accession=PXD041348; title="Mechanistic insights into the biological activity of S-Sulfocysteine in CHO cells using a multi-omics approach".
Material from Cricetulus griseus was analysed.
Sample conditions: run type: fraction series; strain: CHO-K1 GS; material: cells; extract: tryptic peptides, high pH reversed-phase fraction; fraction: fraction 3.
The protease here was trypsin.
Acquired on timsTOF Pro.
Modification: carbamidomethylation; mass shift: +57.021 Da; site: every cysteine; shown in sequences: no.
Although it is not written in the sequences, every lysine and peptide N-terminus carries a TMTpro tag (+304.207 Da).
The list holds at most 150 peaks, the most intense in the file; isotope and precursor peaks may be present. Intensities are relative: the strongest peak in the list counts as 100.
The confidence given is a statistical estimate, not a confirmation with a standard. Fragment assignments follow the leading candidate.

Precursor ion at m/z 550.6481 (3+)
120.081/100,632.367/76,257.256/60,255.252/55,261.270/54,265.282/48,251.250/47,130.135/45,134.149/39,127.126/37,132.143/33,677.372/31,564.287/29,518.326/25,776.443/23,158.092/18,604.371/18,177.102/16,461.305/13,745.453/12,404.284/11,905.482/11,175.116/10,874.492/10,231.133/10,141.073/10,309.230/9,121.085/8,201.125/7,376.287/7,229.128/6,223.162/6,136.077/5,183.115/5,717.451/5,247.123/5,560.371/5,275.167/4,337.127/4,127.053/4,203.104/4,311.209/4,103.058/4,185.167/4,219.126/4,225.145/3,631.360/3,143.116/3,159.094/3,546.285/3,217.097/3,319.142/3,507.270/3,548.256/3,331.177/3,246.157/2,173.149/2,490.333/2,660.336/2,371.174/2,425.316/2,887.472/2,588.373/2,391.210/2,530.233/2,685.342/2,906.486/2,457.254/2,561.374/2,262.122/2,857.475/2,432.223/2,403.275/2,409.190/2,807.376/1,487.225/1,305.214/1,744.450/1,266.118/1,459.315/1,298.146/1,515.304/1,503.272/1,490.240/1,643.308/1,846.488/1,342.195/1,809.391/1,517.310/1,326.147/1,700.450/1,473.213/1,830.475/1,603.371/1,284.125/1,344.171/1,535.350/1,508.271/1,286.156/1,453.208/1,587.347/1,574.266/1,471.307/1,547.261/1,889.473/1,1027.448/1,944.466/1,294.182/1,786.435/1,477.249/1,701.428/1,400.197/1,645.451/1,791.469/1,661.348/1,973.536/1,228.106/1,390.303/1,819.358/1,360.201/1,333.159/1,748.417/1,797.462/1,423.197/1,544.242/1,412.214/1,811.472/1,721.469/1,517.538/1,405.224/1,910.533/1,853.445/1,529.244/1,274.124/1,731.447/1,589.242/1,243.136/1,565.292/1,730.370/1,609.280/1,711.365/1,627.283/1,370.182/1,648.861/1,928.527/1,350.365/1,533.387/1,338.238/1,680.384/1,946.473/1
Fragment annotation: 175.116 y1; 246.157 y2; 360.201 y3; 507.270 y4; 564.287 y5; 677.372 y6; 776.443 y7; 905.482 y8; 404.284 b1; 461.305 b2; 518.326 b3; 632.367 b4; 745.453 b5; 874.492 b6; 158.092 y1-NH3; 229.128 y2-NH3; 490.240 y4-NH3; 547.261 y5-NH3; 660.336 y6-NH3; 887.472 y8-H2O; 857.475 b6-NH3; 376.287 a1; 490.333 a3; 604.371 a4; 243.136 int IE; 319.142 int GFN; 432.223 int LGFN; 120.081 imm. F; 305.214 tag ion; 127.126 tag reporter; 130.135 tag reporter; 132.143 tag reporter; 134.149 tag reporter; 121.085 imm. F M+1; 159.094 y1-NH3 M+1; 508.271 y4 M+1; 565.292 y5 M+1; 906.486 y8 M+1
Interpretation: VGGNIEVLGFNAR (almost certain)
Mods: only the fixed ones; Formula: C67[13C]7H121N19[15N]2O21; Theoretical neutral mass: 1648.9221 Da; Precursor error: +0.2 ppm; Share of listed intensity explained: 55%; Bonds covered: 12 of 12; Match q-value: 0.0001; Neutral mass: 1648.922 Da; Residues whose order the peaks leave open: none